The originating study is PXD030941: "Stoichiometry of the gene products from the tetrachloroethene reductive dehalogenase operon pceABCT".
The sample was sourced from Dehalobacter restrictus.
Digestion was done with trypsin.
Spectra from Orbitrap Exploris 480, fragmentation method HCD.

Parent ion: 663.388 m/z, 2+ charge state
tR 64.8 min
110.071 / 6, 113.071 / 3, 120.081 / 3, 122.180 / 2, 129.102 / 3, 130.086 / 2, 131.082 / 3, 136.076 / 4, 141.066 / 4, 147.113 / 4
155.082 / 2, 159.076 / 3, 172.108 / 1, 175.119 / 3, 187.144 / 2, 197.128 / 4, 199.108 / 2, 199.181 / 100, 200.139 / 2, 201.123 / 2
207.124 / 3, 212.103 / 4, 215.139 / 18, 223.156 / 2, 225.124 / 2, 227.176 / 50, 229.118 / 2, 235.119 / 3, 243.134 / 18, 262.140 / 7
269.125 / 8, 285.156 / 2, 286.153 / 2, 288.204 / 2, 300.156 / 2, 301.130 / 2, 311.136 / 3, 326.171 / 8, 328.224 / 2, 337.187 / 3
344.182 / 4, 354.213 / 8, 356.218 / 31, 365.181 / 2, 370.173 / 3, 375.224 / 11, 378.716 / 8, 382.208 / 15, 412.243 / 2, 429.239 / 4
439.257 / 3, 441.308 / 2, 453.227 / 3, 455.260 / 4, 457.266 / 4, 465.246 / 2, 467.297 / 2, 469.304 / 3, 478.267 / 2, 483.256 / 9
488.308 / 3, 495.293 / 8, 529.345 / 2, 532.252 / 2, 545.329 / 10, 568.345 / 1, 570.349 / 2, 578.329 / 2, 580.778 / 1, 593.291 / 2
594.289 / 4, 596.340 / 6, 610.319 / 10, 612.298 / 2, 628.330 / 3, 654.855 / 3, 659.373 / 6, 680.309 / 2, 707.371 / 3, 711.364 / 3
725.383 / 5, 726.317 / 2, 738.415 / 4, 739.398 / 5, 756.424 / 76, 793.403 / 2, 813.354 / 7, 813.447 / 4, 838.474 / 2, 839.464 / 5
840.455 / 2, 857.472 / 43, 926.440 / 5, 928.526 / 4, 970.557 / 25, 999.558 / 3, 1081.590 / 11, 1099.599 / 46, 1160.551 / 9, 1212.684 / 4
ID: IIEITPNGIIDK
Reliability: very strong
Elemental formula: C60H104N14O19 | Theoretical neutral mass: 1324.7602 Da | Bonds covered: 11 of 11 | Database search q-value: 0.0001 | From protein: ATP-binding cassette domain-containing protein (GQ588_08185, A0A857DH07) | Location: 505-516 | Measured neutral mass: 1324.761 Da | Stretches of unproven order: none
Fragment assignments: 129.102 y1-H2O+, 130.086 y1-NH3+, 147.113 y1+, 187.144 int(IT-CO), 197.128 int(IT-H2O), 199.108 int(TP), 199.181 a2+, 201.123 int(ID-CO), 212.103 int(PN), 215.139 int(IT), 225.124 int(IE-H2O), 227.176 b2+, 229.118 int(ID), 243.134 int(IE), 262.140 y2+, 269.125 int(PNG), 285.156 int(NGI), 326.171 int(EIT-H2O), 328.224 a3+, 344.182 int(EIT), 356.218 b3+, 370.173 int(TPNG), 375.224 y3+, 378.716 y7++, 382.208 int(PNGI), 429.239 y8++, 441.308 a4+, 457.266 int(IEIT), 469.304 b4+, 488.308 y4+, 495.293 int(PNGII), 545.329 y5+, 570.349 b5+, 610.319 int(PNGIID), 659.373 y6+, 738.415 y7-H2O+, 739.398 y7-NH3+, 756.424 y7+, 838.474 b8+, 839.464 y8-H2O+, 857.472 y8+, 970.557 y9+, 1081.590 y10-H2O+, 1099.599 y10+, 1212.684 y11+
Likely co-fragmented peptide: GTQADLLIEHYHIPHISTGDMFR (4+), giving 159.076 b2+, 175.119 y1+, 453.227 y3+, 813.354 y7+, 926.440 y8+, 1160.551 y10+